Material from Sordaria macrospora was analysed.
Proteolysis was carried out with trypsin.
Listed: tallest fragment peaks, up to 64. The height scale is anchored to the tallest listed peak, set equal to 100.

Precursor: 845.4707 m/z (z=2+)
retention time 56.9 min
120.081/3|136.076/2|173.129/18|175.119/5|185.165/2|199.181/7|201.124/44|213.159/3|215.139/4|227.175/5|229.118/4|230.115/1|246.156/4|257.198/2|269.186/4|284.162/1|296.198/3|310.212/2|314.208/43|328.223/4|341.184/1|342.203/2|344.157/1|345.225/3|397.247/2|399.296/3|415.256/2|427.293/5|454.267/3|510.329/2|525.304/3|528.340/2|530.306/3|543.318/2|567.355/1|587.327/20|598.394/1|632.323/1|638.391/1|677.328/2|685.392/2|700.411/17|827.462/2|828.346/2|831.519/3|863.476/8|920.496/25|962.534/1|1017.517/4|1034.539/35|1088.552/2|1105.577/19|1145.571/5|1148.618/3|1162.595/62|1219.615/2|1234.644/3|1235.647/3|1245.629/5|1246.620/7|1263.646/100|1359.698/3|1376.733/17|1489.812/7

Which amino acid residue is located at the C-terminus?
Arginine, written R.

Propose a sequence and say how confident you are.
1) TVLITGANGYIGNAVAR, probability 99%

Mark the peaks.
1263.646 [y13+] | 1162.595 [y12+] | 201.124 [b2+] | 314.208 [b3+] | 1034.539 [y10+] | 920.496 [y9+] | 587.327 [y6+] | 1105.577 [y11+] | 173.129 [a2+] | 700.411 [y7+] | 1376.733 [y14+] | 863.476 [y8+] | 1246.620 [y13-NH3+] | 1489.812 [y15+] | 199.181 [int(LI-CO)] | 227.175 [int(LI)] | 1145.571 [y12-NH3+] | 1245.629 [y13-H2O+] | 427.293 [b4+] | 175.119 [y1+] | 246.156 [y2+] | 328.223 [int(LIT)] | 215.139 [int(IT)] | 1017.517 [y10-NH3+] | 345.225 [y3+] | 399.296 [a4+] | 1359.698 [y14-NH3+] | 530.306 [y5+] | 213.159 [int(VL)] | 296.198 [b3-H2O+] | 528.340 [b5+] | 136.076 [immonium Y] | 310.212 [int(LIT-H2O)] | 1088.552 [y11-NH3+] | 510.329 [b5-H2O+] | 185.165 [int(VL-CO)] | 827.462 [b9+] | 638.391 [b7-H2O+] | 632.323 [y13++] | 567.355 [b6-H2O+] | 344.157 [int(TGAN)] | 230.115 [int(TGA)]
Likely also present: EVIISGGAYNSPQILK (2+, m/z 844.96): 229.118 [b2+] | 342.203 [b3+] | 598.394 [y5+] | 962.534 [y8+] | 1234.644 [y12+]